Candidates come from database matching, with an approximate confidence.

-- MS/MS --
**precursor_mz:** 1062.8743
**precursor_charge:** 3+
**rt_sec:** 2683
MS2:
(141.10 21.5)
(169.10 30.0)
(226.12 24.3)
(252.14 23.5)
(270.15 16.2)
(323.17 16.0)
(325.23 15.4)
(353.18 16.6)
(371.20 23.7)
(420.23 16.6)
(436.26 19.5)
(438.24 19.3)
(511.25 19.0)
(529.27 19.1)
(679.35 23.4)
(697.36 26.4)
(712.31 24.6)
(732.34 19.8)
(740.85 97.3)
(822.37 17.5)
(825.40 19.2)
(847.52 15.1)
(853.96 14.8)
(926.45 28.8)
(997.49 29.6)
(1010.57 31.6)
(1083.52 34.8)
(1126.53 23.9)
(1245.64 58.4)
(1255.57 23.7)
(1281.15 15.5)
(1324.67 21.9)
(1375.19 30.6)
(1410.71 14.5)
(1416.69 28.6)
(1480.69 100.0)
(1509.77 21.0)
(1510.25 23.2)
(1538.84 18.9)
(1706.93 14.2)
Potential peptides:
- PAPTATSAPVKPGPALSYPQEEATLNEM[Oxidation]FR (confident, 99%)
Modified residues: oxidation on M28 | Elemental formula: C141H220N36O46S | Precursor error: +9.6 ppm | Share of listed intensity explained: 88% | Species: Homo sapiens | Observed mass: 3185.601 Da | Residues whose order the peaks leave open: P1-A2, P3-T4, P9-K11, P12-S17, P19-Q20, N26-R30
Fragment ions:
141.10	a2
169.10	b2
226.12	internal-PQ
252.14	internal-PGP
270.15	internal-APT
323.17	internal-PGPA
325.23	internal-PVK
371.20	internal-PTAT
420.23	b5-H2O
436.26	internal-PGPAL
438.24	b5
529.27	internal-PTATSA
679.35	b8-H2O
697.36	b8
712.31	y5
732.34	y12-NH3++
740.85	y12++
822.37	y13++
825.40	y6
853.96	b18++
926.45	y7
997.49	y8
1083.52	y19++
1126.53	y9
1245.64	y22++
1255.57	y10
1281.15	y23++
1324.67	y24++
1375.19	y25++
1410.71	y26++
1416.69	y12-CH4SO
1480.69	y12
1509.77	y28++
1706.93	b18

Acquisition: Organism: Homo sapiens. The fragmentation method was HCD.